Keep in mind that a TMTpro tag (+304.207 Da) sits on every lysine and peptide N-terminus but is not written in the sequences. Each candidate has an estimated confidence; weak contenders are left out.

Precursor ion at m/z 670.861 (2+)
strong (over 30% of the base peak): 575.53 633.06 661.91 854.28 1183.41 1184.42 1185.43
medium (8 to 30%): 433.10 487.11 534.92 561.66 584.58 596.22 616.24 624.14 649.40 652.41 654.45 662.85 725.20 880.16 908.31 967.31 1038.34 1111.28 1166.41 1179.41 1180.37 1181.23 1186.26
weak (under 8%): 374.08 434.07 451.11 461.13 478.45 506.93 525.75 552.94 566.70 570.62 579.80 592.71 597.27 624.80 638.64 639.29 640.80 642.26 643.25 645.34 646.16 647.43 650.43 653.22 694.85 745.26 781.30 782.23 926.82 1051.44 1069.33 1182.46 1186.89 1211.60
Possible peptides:
1. QYEEIAQR: near certain
Chemical formula: C52[13C]7H94N14[15N]2O19
Peaks accounted for: 374.08 [y3] | 433.10 [b1] | 434.07 [b1 isotope] | 487.11 [y4] | 596.22 [b2] | 597.27 [b2 isotope] | 616.24 [y5] | 661.91 [precursor-H2O++] | 725.20 [b3] | 745.26 [y6] | 854.28 [b4] | 908.31 [y7] | 967.31 [b5] | 1038.34 [b6] | 1166.41 [b7]

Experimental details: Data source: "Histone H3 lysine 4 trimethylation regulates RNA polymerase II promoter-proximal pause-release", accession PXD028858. In terms of species, the sample is from Mus musculus. Sample details: strain: E14 embryonic stem cells, DPY30-mAID; material: cells; extract: immunoprecipitate; mixed conditions: vehicle (DMSO) 0 h and auxin 8 h; anti-RNA polymerase II and IgG control pull-downs. Digested with trypsin. These are CID spectra acquired on Orbitrap Fusion Lumos. Fragment tolerance: 0.5 m/z.